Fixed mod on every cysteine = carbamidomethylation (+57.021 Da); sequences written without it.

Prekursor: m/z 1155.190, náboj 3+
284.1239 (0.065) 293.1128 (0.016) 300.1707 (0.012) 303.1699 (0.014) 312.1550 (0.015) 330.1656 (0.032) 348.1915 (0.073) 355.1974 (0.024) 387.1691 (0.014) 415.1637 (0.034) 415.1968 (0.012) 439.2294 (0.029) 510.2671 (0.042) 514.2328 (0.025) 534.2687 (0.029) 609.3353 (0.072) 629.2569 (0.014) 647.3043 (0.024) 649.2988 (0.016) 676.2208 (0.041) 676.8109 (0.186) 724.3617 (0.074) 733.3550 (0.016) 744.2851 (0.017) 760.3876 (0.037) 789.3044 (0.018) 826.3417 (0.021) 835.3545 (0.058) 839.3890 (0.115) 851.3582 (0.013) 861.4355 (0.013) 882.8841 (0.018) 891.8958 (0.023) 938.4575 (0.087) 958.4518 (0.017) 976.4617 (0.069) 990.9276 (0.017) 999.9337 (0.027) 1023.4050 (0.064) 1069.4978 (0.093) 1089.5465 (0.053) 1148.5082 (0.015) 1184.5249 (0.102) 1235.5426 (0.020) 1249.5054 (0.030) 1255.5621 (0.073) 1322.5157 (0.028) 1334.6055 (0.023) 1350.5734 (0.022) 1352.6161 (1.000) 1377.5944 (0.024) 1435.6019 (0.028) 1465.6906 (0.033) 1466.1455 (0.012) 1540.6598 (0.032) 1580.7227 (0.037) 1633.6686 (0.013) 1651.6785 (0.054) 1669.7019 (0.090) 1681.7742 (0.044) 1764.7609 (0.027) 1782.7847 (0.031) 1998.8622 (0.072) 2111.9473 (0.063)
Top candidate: AYIWDDSGDPEKYEITDIPADMVDDVATYR
How sure: confident
Calculated monoisotopic mass: 3462.5449 Da; Matched intensity: 89%; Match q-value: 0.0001; Measured neutral mass: 3462.548 Da; Order taken from the database: A1-I3, D6-S7, G8-D9, P10-E11, T28-R30
Assignments:
284.1239 (0.065)[int. PAD] 293.1128 (0.016)[int. YE] 300.1707 (0.012)[int. IW] 303.1699 (0.014)[unknown] 312.1550 (0.015)[int. ITD-H2O] 330.1656 (0.032)[int. ITD] 348.1915 (0.073)[b3] 355.1974 (0.024)[int. PEK] 387.1691 (0.014)[unknown] 415.1637 (0.034)[int. PADM] 415.1968 (0.012)[int. IWD] 439.2294 (0.029)[y3] 510.2671 (0.042)[y4] 514.2328 (0.025)[int. PADMV] 534.2687 (0.029)[b4] 609.3353 (0.072)[y5] 629.2569 (0.014)[int. PADMVD] 647.3043 (0.024)[int. PEKYE] 649.2988 (0.016)[b5] 676.2208 (0.041)[unknown] 676.8109 (0.186)[y12++] 724.3617 (0.074)[y6] 733.3550 (0.016)[y13++] 744.2851 (0.017)[unknown] 760.3876 (0.037)[int. PEKYEI] 789.3044 (0.018)[unknown] 826.3417 (0.021)[b14-H2O++] 835.3545 (0.058)[b14++] 839.3890 (0.115)[y7] 851.3582 (0.013)[b7] 861.4355 (0.013)[unknown] 882.8841 (0.018)[b15-H2O++] 891.8958 (0.023)[b15++] 938.4575 (0.087)[y8] 958.4518 (0.017)[unknown] 976.4617 (0.069)[unknown] 990.9276 (0.017)[b17-H2O++] 999.9337 (0.027)[b17++] 1023.4050 (0.064)[b9] 1069.4978 (0.093)[y9] 1089.5465 (0.053)[unknown] 1148.5082 (0.015)[unknown] 1184.5249 (0.102)[y10] 1235.5426 (0.020)[unknown] 1249.5054 (0.030)[b11] 1255.5621 (0.073)[y11] 1322.5157 (0.028)[unknown] 1334.6055 (0.023)[y12-H2O] 1350.5734 (0.022)[unknown] 1352.6161 (1.000)[y12] 1377.5944 (0.024)[b12] 1435.6019 (0.028)[unknown] 1465.6906 (0.033)[y13] 1466.1455 (0.012)[unknown] 1540.6598 (0.032)[b13] 1580.7227 (0.037)[y14] 1633.6686 (0.013)[unknown] 1651.6785 (0.054)[b14-H2O] 1669.7019 (0.090)[b14] 1681.7742 (0.044)[y15] 1764.7609 (0.027)[b15-H2O] 1782.7847 (0.031)[b15] 1998.8622 (0.072)[b17] 2111.9473 (0.063)[b18]

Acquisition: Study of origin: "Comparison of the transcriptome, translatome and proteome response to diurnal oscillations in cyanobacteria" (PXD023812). Species sampled: Synechocystis sp. PCC 6803 substr. GT-I. The enzyme used for digestion was trypsin. Mass spectrometer: Q Exactive HF. Fragmentation method: HCD.